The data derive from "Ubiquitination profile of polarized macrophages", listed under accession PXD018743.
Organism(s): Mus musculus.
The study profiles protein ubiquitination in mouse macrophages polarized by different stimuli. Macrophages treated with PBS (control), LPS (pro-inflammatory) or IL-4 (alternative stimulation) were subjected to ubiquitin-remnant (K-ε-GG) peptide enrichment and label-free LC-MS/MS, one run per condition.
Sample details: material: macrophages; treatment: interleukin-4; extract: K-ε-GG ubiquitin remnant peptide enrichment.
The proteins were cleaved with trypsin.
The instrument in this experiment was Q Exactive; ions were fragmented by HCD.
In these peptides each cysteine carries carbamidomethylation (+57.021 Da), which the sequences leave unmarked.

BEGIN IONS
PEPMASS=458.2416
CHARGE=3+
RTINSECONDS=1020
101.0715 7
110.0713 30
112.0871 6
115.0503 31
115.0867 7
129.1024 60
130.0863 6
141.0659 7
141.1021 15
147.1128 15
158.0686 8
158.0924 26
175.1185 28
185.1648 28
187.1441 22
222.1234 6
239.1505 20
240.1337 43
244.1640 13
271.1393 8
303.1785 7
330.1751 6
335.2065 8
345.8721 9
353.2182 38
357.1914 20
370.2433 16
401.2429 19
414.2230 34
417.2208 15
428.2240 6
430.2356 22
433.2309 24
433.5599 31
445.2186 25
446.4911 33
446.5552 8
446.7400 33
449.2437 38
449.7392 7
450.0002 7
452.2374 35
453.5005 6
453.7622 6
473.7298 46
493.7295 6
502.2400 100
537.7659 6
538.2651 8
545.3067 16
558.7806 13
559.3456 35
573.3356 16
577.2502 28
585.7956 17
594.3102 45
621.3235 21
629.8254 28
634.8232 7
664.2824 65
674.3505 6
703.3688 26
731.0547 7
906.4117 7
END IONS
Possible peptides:
#1 QKIPK[+114.0429]SCNQR - almost certain, 99%
Theoretical neutral mass: 1371.7041 Da | Share of listed intensity explained: 34% | Order not shown by the fragments: Q1-K2
Fragment matches: 101.0715: a1, 112.0871: immonium R-NH3, 158.0924: y1-NH3, 175.1185: y1, 239.1505: b2-H2O, 240.1337: b2-NH3, 303.1785: y2, 353.2182: b3-NH3, 370.2433: b3, 417.2208: y3, 452.2374: prec-H2O^3, 493.7295: y7-NH3^2, 502.2400: y7^2, 558.7806: y8^2, 577.2502: y4, 664.2824: y5, 906.4117: y6